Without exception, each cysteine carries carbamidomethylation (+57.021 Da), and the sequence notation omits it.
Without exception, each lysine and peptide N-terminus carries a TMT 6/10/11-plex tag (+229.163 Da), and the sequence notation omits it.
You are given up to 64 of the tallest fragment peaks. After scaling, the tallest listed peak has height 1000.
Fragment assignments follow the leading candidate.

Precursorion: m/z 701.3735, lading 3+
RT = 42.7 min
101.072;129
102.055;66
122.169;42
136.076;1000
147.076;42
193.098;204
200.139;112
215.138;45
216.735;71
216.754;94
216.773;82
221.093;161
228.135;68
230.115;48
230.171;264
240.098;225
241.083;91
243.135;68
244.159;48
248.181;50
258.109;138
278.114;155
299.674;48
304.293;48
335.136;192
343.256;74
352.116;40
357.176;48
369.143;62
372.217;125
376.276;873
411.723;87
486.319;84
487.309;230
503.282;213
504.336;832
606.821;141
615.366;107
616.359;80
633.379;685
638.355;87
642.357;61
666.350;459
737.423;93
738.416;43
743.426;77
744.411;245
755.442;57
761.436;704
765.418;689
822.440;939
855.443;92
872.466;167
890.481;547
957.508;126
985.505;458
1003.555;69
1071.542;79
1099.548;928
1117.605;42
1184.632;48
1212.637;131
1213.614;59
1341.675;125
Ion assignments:
101.07 immonium Q
102.06 immonium E
136.08 immonium Y
193.10 internal-GY-CO
200.14 internal-NI-CO
215.14 internal-IE-CO
221.09 internal-GY
228.14 internal-NI
230.12 internal-EQ-CO
230.17 whole tag
240.10 internal-EQ-H2O
243.14 internal-IE
244.16 y2-NH3++
258.11 internal-EQ
278.11 internal-YN
335.14 internal-GYN
343.26 b1
357.18 internal-NIE
372.22 y4-H2O++
376.28 y1
487.31 y2-NH3
503.28 b2
504.34 y2
615.37 y3-H2O
633.38 y3
638.36 a3
666.35 b3
737.42 a4
743.43 y4-H2O
744.41 y4-NH3
761.44 y4
765.42 b4
822.44 b5
872.47 y5-H2O
890.48 y5
957.51 a6
985.51 b6
1003.56 y6
1099.55 b7
1117.61 y7
1184.63 a8
1212.64 b8
1341.68 b9
Possible identities:
1. LCYVGYNIEQEQK: 0.99
Mods: only the fixed ones; Intensity explained: 89%; Cleavages seen: 12 of 12; Taxon: Rattus norvegicus; Order taken from the database: none

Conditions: The biological source of the sample is Rattus norvegicus. Conditions of this sample: material: adenohypophysis; multiplexed conditions: negative control and GnRH (gonadorelin) treated. The enzyme used for digestion was trypsin. Peptides were fragmented with HCD and the spectra were recorded on Q Exactive HF.